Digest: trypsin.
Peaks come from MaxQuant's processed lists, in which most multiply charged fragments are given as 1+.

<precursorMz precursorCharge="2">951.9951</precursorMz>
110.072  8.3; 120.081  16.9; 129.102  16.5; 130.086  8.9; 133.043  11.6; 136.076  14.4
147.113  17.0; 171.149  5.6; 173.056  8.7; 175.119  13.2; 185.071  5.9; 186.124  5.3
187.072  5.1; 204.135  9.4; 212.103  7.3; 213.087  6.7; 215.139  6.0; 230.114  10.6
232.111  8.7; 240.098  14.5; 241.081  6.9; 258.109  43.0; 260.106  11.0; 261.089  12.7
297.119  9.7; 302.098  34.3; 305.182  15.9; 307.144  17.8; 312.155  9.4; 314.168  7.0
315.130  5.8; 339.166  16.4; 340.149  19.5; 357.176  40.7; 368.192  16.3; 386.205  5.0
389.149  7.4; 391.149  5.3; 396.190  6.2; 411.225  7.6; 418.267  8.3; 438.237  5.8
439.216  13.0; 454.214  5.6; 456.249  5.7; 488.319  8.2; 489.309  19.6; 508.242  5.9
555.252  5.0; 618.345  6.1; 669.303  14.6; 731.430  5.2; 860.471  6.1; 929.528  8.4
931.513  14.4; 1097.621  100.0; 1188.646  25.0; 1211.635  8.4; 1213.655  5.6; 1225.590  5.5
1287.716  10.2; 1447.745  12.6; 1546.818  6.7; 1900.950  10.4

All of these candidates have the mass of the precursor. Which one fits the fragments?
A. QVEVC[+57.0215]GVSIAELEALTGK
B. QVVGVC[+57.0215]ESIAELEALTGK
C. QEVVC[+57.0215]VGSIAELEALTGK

Answer: C (QEVVC[+57.0215]VGSIAELEALTGK).

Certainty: 0.99
Assignments: 147.11: y1 | 204.14: y2 | 305.18: y3 | 418.27: y4 | 489.31: y5 | 618.35: y6 | 731.43: y7 | 860.47: y8 | 931.51: y9 | 1188.65: y12 | 1287.72: y13 | 1447.75: y14 | 1546.82: y15 | 258.11: b2 | 357.18: b3 | 456.25: b4 | 129.10: y1-H2O | 130.09: y1-NH3 | 186.12: y2-H2O | 240.10: b2-H2O | 241.08: b2-NH3 | 339.17: b3-H2O | 340.15: b3-NH3 | 438.24: b4-H2O | 439.22: b4-NH3 | 230.11: a2 | 215.14: internal LT | 232.11: internal VC[+57.0215]-CO | 260.11: internal VC[+57.0215] | 133.04: imm C(cam)